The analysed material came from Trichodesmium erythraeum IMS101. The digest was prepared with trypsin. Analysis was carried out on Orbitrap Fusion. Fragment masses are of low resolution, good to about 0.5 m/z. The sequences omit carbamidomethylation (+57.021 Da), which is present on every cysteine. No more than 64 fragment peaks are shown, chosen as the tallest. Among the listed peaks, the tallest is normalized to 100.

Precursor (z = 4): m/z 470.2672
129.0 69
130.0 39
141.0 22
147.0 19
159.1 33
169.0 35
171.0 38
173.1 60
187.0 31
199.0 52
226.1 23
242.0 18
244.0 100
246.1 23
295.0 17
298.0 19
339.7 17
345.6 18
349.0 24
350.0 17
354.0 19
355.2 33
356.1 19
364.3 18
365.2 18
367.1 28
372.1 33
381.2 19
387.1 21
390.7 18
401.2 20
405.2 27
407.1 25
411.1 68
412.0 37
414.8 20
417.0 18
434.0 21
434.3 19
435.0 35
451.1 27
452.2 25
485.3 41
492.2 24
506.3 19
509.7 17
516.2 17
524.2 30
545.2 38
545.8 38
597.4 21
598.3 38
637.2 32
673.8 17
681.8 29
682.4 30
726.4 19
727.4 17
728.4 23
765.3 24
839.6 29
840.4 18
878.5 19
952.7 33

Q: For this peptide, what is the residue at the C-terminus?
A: K = lysine.

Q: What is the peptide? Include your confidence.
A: EGESISWHLLQLLKPK
P(correct): 99%

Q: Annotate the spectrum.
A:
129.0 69 y(1)-H2O
130.0 39 unknown
141.0 22 unknown
147.0 19 y(1)
159.1 33 immonium W
169.0 35 b(2)-H2O
171.0 38 unknown
173.1 60 unknown
187.0 31 b(2)
199.0 52 unknown
226.1 23 y(2)-H2O
242.0 18 unknown
244.0 100 y(2)
246.1 23 unknown
295.0 17 unknown
298.0 19 b(3)-H2O
339.7 17 unknown
345.6 18 unknown
349.0 24 unknown
350.0 17 unknown
354.0 19 unknown
355.2 33 unknown
356.1 19 unknown
364.3 18 unknown
365.2 18 unknown
367.1 28 unknown
372.1 33 y(3)
381.2 19 unknown
387.1 21 unknown
390.7 18 unknown
401.2 20 unknown
405.2 27 unknown
407.1 25 unknown
411.1 68 unknown
412.0 37 unknown
414.8 20 unknown
417.0 18 unknown
434.0 21 unknown
434.3 19 unknown
435.0 35 unknown
451.1 27 unknown
452.2 25 unknown
485.3 41 y(4)
492.2 24 unknown
506.3 19 unknown
509.7 17 unknown
516.2 17 b(5)
524.2 30 unknown
545.2 38 y(9)²⁺
545.8 38 unknown
597.4 21 unknown
598.3 38 y(5)
637.2 32 unknown
673.8 17 unknown
681.8 29 unknown
682.4 30 y(11)²⁺
726.4 19 y(6)
727.4 17 unknown
728.4 23 unknown
765.3 24 unknown
839.6 29 y(7)
840.4 18 y(7) isotope
878.5 19 unknown
952.7 33 y(8)

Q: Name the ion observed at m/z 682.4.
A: Identity of m/z 682.4: y(11)²⁺ - the last 11 residues (SWHLLQLLKPK), charge 2+.